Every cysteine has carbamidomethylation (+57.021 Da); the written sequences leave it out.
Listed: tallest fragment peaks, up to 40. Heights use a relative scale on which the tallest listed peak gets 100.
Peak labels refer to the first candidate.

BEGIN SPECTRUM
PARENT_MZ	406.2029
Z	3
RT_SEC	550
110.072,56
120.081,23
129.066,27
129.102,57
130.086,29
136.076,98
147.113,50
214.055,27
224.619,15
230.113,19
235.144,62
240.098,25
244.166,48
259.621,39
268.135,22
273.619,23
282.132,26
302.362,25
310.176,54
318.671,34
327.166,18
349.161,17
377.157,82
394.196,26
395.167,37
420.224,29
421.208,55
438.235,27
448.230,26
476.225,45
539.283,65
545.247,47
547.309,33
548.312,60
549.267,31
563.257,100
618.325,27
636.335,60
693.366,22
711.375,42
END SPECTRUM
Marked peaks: y1 (147.113), y2 (310.176), y3 (438.235), y4 (539.283), y5 (636.335), y5(2+) (318.671), b3 (395.167), y1-18 (129.102), y1-17 (130.086), y3-18 (420.224), y3-17 (421.208), y5-18 (618.325), b2-18 (240.098), b3-18 (377.157), b4-18 (476.225), b5-18 (563.257), b5-18(2+) (282.132), a2 (230.113), internal-PTQ (327.166), imm(H) (110.072), imm(Y) (136.076)
Likeliest peptide: EQHVSPTQYK
Chance of being right: 99%
Modified residues: none
Formula: C53H81N15O18
Precursor mass error: -1.3 ppm
Intensity explained: 62%
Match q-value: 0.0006
Measured neutral mass: 1215.587 Da

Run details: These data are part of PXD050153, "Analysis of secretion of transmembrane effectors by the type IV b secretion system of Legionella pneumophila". The origin of the sample is Legionella pneumophila. Protease used: trypsin. Fragmentation by HCD; spectra measured on Q Exactive.